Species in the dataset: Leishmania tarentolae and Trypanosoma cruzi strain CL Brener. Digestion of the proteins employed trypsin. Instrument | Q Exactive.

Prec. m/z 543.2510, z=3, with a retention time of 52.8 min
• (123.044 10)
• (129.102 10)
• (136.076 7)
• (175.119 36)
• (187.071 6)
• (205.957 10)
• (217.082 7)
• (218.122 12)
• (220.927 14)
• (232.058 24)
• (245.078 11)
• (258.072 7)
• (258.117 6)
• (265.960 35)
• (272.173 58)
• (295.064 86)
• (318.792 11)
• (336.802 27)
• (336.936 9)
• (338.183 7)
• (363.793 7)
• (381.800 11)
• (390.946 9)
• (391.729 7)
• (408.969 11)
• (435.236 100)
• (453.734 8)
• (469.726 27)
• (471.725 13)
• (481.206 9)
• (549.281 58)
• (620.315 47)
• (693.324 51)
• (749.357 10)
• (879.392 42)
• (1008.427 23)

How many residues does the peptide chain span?
14 residues long.

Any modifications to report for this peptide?
No modification to report.

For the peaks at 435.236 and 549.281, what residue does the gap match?
With a residue mass of 114.043, asparagine (N) matches the gap of 114.045.

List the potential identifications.
KANYTDADEANPYR 0.99

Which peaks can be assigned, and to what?
136.076 (imm(Y)), 175.119 (y1), 187.071 (int(DA)), 217.082 (int(TD)), 218.122 (y3^2), 245.078 (int(DE)), 338.183 (y2), 435.236 (y3), 549.281 (y4), 620.315 (y5), 693.324 (b6), 749.357 (y6), 879.392 (b8), 1008.427 (b9)

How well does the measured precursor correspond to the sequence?
With a calculated m/z of 543.2497, the error comes to +2.3 ppm.